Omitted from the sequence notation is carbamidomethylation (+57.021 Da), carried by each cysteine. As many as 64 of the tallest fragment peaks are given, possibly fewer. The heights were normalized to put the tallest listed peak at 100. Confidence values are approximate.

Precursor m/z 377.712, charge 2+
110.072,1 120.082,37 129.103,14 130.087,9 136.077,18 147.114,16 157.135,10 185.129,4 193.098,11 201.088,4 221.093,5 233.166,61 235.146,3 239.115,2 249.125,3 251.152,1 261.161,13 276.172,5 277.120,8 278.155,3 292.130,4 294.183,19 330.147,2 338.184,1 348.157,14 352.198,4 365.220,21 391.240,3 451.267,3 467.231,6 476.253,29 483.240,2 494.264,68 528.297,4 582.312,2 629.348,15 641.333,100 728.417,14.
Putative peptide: IFEAFK
Match probability: 98%
Chemical formula: C38H55N7O9
Calculated mass: 753.4061 Da
Matched intensity: 79%
Bond coverage: 5 of 5
Neutral mass: 753.409 Da
Order taken from the database: none
Fragment ions: 147.114 = y(1), 294.183 = y(2), 365.220 = y(3), 494.264 = y(4), 641.333 = y(5), 261.161 = b(2), 129.103 = y(1)-H2O, 130.087 = y(1)-NH3, 276.172 = y(2)-H2O, 476.253 = y(4)-H2O, 233.166 = a(2), 201.088 = int. EA, 249.125 = int. FE-CO, 277.120 = int. FE, 330.147 = int. FEA-H2O, 348.157 = int. FEA, 120.082 = immonium F

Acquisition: The sample is from Homo sapiens. Peptides were generated by digestion with trypsin. Tandem mass spectra were obtained by HCD.